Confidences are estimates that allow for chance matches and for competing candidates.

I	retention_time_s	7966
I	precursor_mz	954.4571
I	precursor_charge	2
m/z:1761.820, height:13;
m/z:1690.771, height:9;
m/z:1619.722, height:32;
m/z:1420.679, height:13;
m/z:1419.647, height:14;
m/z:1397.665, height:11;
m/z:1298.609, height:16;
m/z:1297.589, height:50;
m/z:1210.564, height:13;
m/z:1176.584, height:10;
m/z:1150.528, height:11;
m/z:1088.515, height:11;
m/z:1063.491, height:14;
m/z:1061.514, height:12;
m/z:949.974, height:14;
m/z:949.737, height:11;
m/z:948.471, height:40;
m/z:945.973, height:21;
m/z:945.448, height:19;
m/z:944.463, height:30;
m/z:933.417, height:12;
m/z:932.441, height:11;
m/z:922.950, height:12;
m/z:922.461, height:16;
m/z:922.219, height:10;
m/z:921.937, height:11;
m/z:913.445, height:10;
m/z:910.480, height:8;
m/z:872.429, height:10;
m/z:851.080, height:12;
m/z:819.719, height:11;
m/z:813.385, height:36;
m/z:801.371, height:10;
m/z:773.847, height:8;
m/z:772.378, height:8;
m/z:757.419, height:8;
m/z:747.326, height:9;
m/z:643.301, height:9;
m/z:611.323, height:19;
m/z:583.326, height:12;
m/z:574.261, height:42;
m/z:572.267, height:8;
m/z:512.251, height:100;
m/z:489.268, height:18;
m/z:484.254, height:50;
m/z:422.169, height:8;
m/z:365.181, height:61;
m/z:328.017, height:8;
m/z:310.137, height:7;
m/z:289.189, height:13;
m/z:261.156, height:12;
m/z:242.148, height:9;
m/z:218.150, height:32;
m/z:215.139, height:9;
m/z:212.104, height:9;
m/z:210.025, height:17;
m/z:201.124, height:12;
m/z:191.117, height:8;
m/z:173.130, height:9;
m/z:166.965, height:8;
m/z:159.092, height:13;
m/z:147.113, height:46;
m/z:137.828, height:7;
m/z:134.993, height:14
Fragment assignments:
mz,ion
147.113,y1+
218.150,y2+
289.189,y3+
489.268,y5+
948.471,y9+
1063.491,y10+
1210.564,y11+
1297.589,y12+
772.378,y14++
365.181,b4+
512.251,b5+
611.323,b6+
1419.647,b13+
1619.722,b15+
1690.771,b16+
1761.820,b17+
201.124,y2-NH3+
801.371,b15-H2O++
484.254,a5+
583.326,a6+
945.448,parent-H2O++
Proposed sequence: (-17.03)-QPVGFVSFDSRSEAEAAK (almost certain)
Formula: C84H126N22O29; Theoretical neutral mass: 1906.9061 Da; Bond coverage: 10 of 17; Species: Mus musculus; Order taken from the database: Q1-G4, S10-E13, A14-E15

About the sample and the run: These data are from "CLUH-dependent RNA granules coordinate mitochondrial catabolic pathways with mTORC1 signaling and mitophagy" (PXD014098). Species of origin: Mus musculus. Sample details: material: primary hepatocytes; genotype: liver-specific Cluh knockout. Proteins were subjected to digestion with trypsin. How were the spectra acquired? On Q Exactive, using HCD.